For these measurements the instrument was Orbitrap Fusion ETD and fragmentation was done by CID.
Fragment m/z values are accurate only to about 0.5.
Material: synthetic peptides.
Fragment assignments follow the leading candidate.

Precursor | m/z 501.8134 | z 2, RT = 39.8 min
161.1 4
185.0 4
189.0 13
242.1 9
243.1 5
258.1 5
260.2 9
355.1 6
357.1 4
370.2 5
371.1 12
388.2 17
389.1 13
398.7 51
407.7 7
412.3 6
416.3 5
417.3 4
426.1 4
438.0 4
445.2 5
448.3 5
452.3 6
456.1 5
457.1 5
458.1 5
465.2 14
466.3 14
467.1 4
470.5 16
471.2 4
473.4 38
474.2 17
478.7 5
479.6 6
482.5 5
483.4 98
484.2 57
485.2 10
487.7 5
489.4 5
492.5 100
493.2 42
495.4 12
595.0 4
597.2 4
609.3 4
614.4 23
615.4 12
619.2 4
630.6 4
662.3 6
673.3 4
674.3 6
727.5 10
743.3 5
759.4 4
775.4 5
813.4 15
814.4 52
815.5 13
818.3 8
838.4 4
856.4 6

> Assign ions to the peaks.
y2 +LK (260.2); y3 +Q (388.2); y5 +LI (614.4); y6 +L (727.5); y7 +S (814.4); y7++ (407.7); b2 +TS (189.0); b7 (743.3); b8 +L (856.4); y2-H2O (242.1); y3-H2O (370.2); y7-H2O++ (398.7); b3-H2O (258.1); b4-H2O (371.1); b8-H2O (838.4); a2 (161.1); precursor-H2O++ (492.5); y7 M+1 (815.5)

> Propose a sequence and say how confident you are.
TSSLLIQLK
Estimated probability: 99%

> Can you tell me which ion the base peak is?
The ion observed at m/z 492.5 is precursor-H2O++. It represents the whole peptide after loss of water.